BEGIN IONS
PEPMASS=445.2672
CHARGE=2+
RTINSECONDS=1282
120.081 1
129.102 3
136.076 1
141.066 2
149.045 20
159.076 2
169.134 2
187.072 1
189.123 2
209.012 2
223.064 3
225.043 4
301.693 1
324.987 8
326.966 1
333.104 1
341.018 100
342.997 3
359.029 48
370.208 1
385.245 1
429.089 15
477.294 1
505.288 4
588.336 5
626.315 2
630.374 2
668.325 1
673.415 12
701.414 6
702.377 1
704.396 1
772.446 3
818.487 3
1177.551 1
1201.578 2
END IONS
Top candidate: APKAHPVAV
How sure: 0.90
Formula: C41H68N12O10
Calculated mass: 888.5181 Da
Precursor mass error: +1.9 ppm
Explained intensity: 12%
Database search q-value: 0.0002
From protein: Methyl-CpG-binding domain protein 1 (MBD1, Q9UIS9)
Location: 73-81
Order not fixed by the main ion series: P2-H5, P6-V7
Identified fragments: 189.12 = y2, 385.25 = y4, 477.29 = a5, 505.29 = b5, 673.42 = a7, 701.41 = b7, 772.45 = b8, 818.49 = y8

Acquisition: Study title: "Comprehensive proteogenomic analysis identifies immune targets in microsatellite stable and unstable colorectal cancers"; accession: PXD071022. The material is from Homo sapiens. The sample: material: primary tumor tissue (colon); clinical group: colorectal adenocarcinoma; extract: HLA class I peptides (W6/32 immunoprecipitation). Sample preparation did not include digestion with a protease. Mass spectrometer: Orbitrap Ascend.